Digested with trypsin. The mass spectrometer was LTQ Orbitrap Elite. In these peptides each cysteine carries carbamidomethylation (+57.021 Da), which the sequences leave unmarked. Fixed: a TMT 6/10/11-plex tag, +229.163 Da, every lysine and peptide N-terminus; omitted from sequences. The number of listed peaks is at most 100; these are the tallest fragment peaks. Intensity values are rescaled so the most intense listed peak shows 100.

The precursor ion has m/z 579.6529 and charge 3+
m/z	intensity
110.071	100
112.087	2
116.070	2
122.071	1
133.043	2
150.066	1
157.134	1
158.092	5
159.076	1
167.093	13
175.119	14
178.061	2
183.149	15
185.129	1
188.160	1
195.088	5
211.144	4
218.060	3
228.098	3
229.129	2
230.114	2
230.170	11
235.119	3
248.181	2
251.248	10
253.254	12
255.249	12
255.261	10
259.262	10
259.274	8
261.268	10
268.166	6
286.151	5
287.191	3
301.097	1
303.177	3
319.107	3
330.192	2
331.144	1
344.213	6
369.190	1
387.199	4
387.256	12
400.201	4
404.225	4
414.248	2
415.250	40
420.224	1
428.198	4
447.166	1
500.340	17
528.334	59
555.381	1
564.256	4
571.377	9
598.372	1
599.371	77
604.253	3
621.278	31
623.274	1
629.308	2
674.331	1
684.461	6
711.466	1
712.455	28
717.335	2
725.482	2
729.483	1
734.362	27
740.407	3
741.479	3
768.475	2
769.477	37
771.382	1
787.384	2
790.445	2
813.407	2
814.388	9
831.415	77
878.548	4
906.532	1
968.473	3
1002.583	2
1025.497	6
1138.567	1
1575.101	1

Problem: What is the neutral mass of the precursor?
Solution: The m/z less the proton mass (1.00728), all multiplied by 3, is 1735.937 Da.

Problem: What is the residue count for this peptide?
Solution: Residues: 16.

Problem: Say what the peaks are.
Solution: y1 at 175.119 | y3 at 303.177 | y4 at 404.225 | y5 at 564.256 | y6 at 621.278 | y7 at 734.362 | y8 at 831.415 | y9 at 968.473 | y10 at 1025.497 | b1 at 287.191 | b2 at 344.213 | b3 at 415.250 | b4 at 528.334 | b5 at 599.371 | b6 at 712.455 | b7 at 769.477 | b8 at 906.532 | y1-NH3 at 158.092 | y2-NH3 at 229.129 | y3-NH3 at 286.151 | y4-NH3 at 387.199 | y6-NH3 at 604.253 | y7-NH3 at 717.335 | y8-H2O at 813.407 | y8-NH3 at 814.388 | a3 at 387.256 | a4 at 500.340 | a5 at 571.377 | a6 at 684.461 | a7 at 741.479 | int(AI-CO) at 157.134 | int(TG) at 159.076 | int(GH-CO) at 167.093 | int(PL-CO) at 183.149 | int(AI) at 185.129 | int(GH) at 195.088 | int(PL) at 211.144 | int(GC) at 218.060 | int(TGA) at 230.114 | int(HP) at 235.119 | int(PLG) at 268.166 | int(GCT-H2O) at 301.097 | int(GCT) at 319.107 | int(LGC) at 331.144 | int(PLGC) at 428.198 | H immonium at 110.071 | R-NH3 immonium at 112.087 | C(cam) immonium at 133.043 | intact tag at 230.170

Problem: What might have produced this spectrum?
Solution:
1. GGAIALGHPLGCTGAR, confident, 99%

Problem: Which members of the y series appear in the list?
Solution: y1, y3, y4, y5, y6, y7, y8, y9 and y10.

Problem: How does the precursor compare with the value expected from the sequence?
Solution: The computed m/z is 579.6524; the error is therefore +0.8 ppm.

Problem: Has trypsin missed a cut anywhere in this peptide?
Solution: Zero missed sites.